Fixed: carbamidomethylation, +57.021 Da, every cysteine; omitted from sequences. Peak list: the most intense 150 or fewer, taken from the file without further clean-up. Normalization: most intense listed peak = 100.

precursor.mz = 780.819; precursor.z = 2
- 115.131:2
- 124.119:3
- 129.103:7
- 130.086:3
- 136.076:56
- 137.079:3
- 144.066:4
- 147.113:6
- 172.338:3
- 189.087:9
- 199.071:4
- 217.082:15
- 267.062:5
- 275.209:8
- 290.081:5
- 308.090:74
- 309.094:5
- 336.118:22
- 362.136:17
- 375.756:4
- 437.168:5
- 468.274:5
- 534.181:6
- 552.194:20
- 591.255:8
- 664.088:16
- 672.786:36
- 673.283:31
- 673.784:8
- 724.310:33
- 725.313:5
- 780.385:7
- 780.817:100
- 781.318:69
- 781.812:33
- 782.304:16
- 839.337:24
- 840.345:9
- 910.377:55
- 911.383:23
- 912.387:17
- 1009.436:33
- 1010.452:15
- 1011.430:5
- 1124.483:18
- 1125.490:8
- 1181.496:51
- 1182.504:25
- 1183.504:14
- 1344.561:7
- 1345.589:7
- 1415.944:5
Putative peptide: DTYGDVADCCEKK
ID confidence: secure, 99%
Also possible: n/a
Modified residues: only the fixed ones | Monoisotopic mass: 1559.6232 Da | Matched intensity: 78% | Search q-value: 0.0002 | Source protein: Albumin (ALB, P49065) | Stretches of unproven order: D1-T2, C9-E11
Fragment annotation:
147.113  y1
275.209  y2
724.310  y5
839.337  y6
910.377  y7
1009.436  y8
1124.483  y9
1181.496  y10
591.255  y10++
1344.561  y11
672.786  y11++
217.082  b2
437.168  b4
552.194  b5
129.103  y1-H2O
130.086  y1-NH3
199.071  b2-H2O
362.136  b3-H2O
534.181  b5-H2O
189.087  a2
780.817  precursor++
290.081  internal CE
336.118  internal YGD
136.076  immonium Y
137.079  immonium Y isotope
673.283  y11++ isotope
673.784  y11++ 2nd isotope
725.313  y5 isotope
781.318  precursor++ isotope
840.345  y6 isotope
911.383  y7 isotope
912.387  y7 2nd isotope
1125.490  y9 isotope
1182.504  y10 isotope
1183.504  y10 2nd isotope

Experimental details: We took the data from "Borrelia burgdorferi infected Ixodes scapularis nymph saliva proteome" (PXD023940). Sample conditions: organism: Ixodes scapularis; material: saliva. The proteins had been digested by trypsin. The instrument used was Q Exactive.